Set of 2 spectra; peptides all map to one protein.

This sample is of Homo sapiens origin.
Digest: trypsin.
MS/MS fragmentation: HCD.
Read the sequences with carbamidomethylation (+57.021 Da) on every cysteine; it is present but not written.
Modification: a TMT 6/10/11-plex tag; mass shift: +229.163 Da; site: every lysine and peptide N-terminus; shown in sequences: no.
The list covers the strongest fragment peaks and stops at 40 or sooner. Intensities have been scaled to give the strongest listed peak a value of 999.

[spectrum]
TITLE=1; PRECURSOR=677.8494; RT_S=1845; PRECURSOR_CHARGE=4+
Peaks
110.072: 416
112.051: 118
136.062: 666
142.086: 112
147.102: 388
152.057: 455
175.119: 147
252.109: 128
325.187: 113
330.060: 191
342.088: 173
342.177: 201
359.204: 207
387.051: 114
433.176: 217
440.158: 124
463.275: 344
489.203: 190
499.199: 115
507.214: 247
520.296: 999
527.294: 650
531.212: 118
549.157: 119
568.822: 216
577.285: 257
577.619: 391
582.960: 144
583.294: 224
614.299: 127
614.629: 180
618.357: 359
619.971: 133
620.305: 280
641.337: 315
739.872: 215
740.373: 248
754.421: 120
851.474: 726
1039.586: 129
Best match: RPAGSVQNPVY(ph)HNQPLNPAPSR, probability 0.99
Matched peaks: imm(H) 110.072; y1 175.119; internal-HN 252.109; internal-PLN 325.187; y3-NH3 342.177; y3 359.204; internal-PVY(ph) 440.158; b7²⁺ 463.275; b8²⁺ 520.296; y5 527.294; b9²⁺ 568.822; b13³⁺ 577.285; b13³⁺+i 577.619; b10²⁺ 618.357; b14³⁺ 619.971; b14³⁺+i 620.305; y6 641.337; b11²⁺ 739.872; b11²⁺+i 740.373; y7 754.421; y8 851.474; b8 1039.586

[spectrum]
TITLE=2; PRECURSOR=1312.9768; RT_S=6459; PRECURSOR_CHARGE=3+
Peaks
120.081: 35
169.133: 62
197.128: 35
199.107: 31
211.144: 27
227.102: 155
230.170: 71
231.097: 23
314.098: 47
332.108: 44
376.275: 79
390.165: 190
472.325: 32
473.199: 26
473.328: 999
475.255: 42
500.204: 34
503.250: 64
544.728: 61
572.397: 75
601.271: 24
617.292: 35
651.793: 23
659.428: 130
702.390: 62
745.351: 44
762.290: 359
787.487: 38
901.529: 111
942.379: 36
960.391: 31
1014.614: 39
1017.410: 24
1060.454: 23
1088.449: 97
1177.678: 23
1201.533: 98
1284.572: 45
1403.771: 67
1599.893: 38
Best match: Y(ph)SSDPTGALTEDSIDDTFLPVPEYINQSVPK, probability 0.99
Matched peaks: imm(F) 120.081; internal-PV-CO 169.133; internal-PV 197.128; internal-PT 199.107; internal-LP 211.144; internal-PE 227.102; whole tag 230.170; internal-TE 231.097; internal-EDS-H2O 314.098; internal-EDS 332.108; y1 376.275; internal-PEY 390.165; b1 473.199; y2 473.328; internal-PEYI 503.250; y3 572.397; internal-PEYIN 617.292; y4 659.428; y10²⁺ 702.390; internal-PEYINQ 745.351; b4 762.290; y5 787.487; y6 901.529; b6-H2O 942.379; b6 960.391; y7 1014.614; b7 1017.410; a8 1060.454; b8 1088.449; y8 1177.678; b9 1201.533; b10-H2O 1284.572; y10 1403.771; y12 1599.893

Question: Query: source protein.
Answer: Epidermal growth factor receptor (EGFR, P00533).

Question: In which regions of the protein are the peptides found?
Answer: YSSDPTGALTEDSIDDTFLPVPEYINQSVPK (1069-1099), RPAGSVQNPVYHNQPLNPAPSR (1100-1121).

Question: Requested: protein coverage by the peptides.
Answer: The protein has 1210 residues and they cover 53 of them (4%).